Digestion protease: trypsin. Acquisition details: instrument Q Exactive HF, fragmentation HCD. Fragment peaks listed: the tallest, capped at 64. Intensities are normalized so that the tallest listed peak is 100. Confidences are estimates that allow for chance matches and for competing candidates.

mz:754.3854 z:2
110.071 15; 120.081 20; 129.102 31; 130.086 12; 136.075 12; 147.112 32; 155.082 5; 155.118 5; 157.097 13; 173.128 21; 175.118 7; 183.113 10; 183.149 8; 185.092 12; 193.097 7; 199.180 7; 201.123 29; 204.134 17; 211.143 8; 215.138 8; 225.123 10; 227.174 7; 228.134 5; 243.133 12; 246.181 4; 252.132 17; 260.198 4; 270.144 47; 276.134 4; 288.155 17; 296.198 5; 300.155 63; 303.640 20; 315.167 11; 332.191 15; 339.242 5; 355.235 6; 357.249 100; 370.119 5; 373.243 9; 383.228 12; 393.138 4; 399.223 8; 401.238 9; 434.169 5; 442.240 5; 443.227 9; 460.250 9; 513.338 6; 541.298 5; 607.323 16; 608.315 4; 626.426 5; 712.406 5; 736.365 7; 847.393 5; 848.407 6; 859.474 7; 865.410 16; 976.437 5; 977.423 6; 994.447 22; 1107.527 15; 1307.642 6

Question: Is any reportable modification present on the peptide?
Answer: Yes. What should be reported: deamidation on Q8.

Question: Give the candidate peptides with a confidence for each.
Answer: ISSLLEEQ(+0.98)FQQGK
How sure: 0.99

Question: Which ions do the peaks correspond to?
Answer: {"imm F": 120.081, "y1-H2O": 129.102, "y1-NH3": 130.086, "y1": 147.112, "a2": 173.128, "b2-H2O": 183.113, "internal-LL-CO": 199.180, "b2": 201.123, "y2": 204.134, "internal-LE-CO": 215.138, "internal-LE-H2O": 225.123, "internal-LL": 227.174, "internal-LE": 243.133, "b3-H2O": 270.144, "internal-FQ": 276.134, "b3": 288.155, "y3-NH3": 315.167, "y3": 332.191, "a4": 373.243, "b4-H2O": 383.228, "b4": 401.238, "y4-H2O": 442.240, "y4-NH3": 443.227, "y4": 460.250, "y5": 607.323, "y6": 736.365, "y7-H2O": 847.393, "y7": 865.410, "y8-H2O": 976.437, "y8-NH3": 977.423, "y8": 994.447, "y9": 1107.527, "y11": 1307.642}

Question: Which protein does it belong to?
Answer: Small ribosomal subunit protein eS8 (RPS8, P62241, Homo sapiens), residues 158 to 170.

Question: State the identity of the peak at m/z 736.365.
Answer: The peak at m/z 736.365 is assigned to y6, which represents the last 6 residues (QFQQGK), charge 1+.